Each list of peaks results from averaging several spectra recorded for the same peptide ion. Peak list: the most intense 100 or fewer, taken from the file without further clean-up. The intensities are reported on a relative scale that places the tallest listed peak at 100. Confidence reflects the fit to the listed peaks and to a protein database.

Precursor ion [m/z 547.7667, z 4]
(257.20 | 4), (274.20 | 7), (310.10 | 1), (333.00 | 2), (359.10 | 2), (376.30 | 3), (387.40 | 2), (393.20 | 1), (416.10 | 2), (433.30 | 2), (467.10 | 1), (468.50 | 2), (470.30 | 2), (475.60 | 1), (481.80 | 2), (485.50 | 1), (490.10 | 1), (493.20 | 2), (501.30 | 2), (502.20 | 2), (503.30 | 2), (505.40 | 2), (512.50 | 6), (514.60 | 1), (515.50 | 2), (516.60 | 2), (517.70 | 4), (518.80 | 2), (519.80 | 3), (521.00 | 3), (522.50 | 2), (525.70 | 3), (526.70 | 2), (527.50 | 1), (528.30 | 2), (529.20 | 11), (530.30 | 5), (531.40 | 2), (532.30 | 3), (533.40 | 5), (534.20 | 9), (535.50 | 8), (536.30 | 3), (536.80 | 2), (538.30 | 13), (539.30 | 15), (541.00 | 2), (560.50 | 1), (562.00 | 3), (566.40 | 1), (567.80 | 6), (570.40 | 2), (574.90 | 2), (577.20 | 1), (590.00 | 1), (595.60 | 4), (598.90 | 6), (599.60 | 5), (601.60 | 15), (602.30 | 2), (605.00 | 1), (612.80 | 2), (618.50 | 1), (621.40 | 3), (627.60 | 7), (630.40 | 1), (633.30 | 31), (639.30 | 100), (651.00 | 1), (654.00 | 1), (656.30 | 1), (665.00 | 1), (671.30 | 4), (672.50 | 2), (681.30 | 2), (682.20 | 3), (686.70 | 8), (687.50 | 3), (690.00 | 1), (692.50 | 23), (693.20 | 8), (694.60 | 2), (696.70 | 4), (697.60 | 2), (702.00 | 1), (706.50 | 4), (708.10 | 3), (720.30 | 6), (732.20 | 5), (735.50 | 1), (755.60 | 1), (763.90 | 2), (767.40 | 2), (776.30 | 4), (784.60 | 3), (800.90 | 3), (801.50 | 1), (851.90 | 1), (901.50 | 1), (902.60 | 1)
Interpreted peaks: y6+ at 671.30, y10++ at 574.90, y14+++ at 534.20, y16+++ at 601.60, y18+++ at 692.50, b2+ at 274.20, y17-H2O+++ at 633.30, y11++ or y17+++ at 639.30
Putative peptide: LC[+57.0215]LTTHANENSYLTHTQGK
Match probability: 0.99
Next best: none
Mods: carbamidomethylation on C2; Formula: C92H146N28O32S; Bonds covered: 6 of 18; Species: Schizosaccharomyces pombe; Order not shown by the fragments: H6-E9, N10-L13, T14-K19

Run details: Species: Schizosaccharomyces pombe. These are CID spectra. The fragment scans are low resolution (about ±0.5 m/z).